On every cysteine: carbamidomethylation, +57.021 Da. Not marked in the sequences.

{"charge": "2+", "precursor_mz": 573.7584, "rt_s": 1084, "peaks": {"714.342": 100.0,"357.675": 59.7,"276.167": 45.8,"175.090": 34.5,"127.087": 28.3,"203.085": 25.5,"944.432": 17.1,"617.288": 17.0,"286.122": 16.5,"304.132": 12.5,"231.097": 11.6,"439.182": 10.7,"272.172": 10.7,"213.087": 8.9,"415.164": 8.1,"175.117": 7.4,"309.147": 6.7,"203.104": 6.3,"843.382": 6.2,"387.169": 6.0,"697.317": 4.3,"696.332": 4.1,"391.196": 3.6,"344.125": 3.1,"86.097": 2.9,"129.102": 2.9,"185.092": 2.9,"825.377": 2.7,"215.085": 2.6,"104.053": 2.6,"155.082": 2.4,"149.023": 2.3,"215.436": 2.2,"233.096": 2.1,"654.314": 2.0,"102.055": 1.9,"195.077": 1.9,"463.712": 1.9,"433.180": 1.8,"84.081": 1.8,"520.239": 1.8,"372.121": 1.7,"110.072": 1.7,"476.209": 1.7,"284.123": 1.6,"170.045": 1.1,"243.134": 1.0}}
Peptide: AMTEPPEDTR (0.99)
Modifications: none
Chemical formula: C46H75N13O19S
Explained intensity: 84%
Bond coverage: 8 of 9
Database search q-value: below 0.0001
Source protein: Proteasome accessory factor PafA2 (FRAAL2870, Q0RLU0)
Precursor neutral mass: 1145.502 Da
Order not fixed by the main ion series: A1-M2
Annotation: 102.055 [E immonium], 104.053 [M immonium], 175.090 [a2], 175.117 [y1], 203.085 [b2], 203.104 [TE-CO internal], 213.087 [TE-H2O internal], 215.085 [MT-H2O internal], 231.097 [TE internal], 233.096 [MT internal], 276.167 [y2], 286.122 [b3-H2O], 304.132 [b3], 309.147 [y5++], 357.675 [y6++], 391.196 [y3], 415.164 [b4-H2O], 433.180 [b4], 439.182 [PPED internal], 463.712 [y8-H2O++], 520.239 [y4], 617.288 [y5], 696.332 [y6-H2O], 697.317 [y6-NH3], 714.342 [y6], 825.377 [y7-H2O], 843.382 [y7], 944.432 [y8]

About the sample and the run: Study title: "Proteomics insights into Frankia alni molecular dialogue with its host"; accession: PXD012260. Material from Frankia alni ACN14a was analysed. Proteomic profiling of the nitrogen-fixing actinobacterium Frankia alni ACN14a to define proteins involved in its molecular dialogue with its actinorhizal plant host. Experimental condition: strain: ACN14a. Digestion: trypsin. The mass spectrometer was Q Exactive.